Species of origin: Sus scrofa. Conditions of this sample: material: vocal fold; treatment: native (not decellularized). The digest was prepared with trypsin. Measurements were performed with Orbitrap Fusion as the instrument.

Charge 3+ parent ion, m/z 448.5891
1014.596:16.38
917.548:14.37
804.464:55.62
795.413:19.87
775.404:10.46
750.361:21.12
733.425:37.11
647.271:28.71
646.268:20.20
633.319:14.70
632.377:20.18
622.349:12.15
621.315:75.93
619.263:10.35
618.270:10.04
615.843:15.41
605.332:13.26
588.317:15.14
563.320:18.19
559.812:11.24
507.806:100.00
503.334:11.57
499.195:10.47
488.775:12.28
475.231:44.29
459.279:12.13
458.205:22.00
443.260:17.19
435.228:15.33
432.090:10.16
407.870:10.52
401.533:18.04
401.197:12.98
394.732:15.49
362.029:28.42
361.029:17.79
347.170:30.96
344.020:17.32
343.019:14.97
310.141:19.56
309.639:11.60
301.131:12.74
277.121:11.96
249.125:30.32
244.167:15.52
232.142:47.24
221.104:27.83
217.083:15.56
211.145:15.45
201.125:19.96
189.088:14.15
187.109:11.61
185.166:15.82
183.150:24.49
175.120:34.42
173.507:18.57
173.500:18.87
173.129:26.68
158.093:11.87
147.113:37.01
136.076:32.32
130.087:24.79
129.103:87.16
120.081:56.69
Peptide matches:
1. ISEPLATETVRK (confidence 99%)
Modifications: none; Precursor mass error: -0.1 ppm; Cleavages seen: 9 of 11; Observed mass: 1342.745 Da; Residues whose order the peaks leave open: T9-R11
Marked peaks: 147.113: y1 +K; 503.334: y4 +TVR; 632.377: y5 +E; 733.425: y6 +T; 804.464: y7 +A; 917.548: y8 +L; 459.279: y8^2+; 1014.596: y9 +P; 507.806: y9^2+; 615.843: y11^2+ +SE; 201.125: b2 +IS; 129.103: y1-H2O; 130.087: y1-NH3; 563.320: y10-H2O^2+; 173.129: a2